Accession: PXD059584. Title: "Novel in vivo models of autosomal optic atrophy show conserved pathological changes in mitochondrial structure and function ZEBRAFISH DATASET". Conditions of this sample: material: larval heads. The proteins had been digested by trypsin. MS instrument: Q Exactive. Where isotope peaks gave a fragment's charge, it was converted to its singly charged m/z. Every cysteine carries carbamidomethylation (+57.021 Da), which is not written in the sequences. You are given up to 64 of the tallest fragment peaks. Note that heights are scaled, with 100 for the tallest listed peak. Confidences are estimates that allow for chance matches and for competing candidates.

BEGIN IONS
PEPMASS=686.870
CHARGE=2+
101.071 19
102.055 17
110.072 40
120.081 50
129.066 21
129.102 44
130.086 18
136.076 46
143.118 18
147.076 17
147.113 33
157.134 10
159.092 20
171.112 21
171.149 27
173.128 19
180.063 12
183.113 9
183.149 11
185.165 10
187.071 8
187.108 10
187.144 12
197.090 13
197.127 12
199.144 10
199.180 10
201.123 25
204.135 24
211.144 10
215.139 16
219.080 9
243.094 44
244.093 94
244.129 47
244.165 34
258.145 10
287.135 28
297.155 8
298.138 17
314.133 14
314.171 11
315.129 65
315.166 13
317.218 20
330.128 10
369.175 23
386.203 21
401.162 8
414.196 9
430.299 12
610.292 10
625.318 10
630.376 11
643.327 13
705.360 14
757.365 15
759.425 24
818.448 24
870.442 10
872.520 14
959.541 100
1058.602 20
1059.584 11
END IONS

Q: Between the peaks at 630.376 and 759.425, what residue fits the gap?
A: Observed 129.049, residue mass 129.043, matched to glutamate (E).

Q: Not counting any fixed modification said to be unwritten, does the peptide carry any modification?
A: Negative.

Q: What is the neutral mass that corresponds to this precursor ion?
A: Mass (neutral) 1371.725 Da, computed as (m/z − 1.00728) × 2.

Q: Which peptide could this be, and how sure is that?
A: AGDAVSIEAELLGK
Confidence in the match: very strong, 99%

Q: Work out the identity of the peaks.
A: 101.071 -> a_2; 102.055 -> immonium E; 129.066 -> b_2; 129.102 -> y_1-H2O; 130.086 -> y_1-NH3; 147.113 -> y_1; 187.108 -> y_2-NH3; 204.135 -> y_2; 244.093 -> b_3; 258.145 -> internal AVS; 287.135 -> a_4; 314.171 -> internal IEA; 315.129 -> b_4; 317.218 -> y_3; 330.128 -> internal EAE; 386.203 -> a_5; 414.196 -> b_5; 430.299 -> y_4; 630.376 -> y_6; 759.425 -> y_7; 959.541 -> y_9; 1058.602 -> y_10

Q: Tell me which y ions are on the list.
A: y1, y2, y3, y4, y6, y7, y9 and y10.

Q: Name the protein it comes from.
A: Titin isoform X1 (ttn.1, A0AC58GHJ4), residues 12495 to 12508.

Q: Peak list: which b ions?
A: b2, b3, b4 and b5.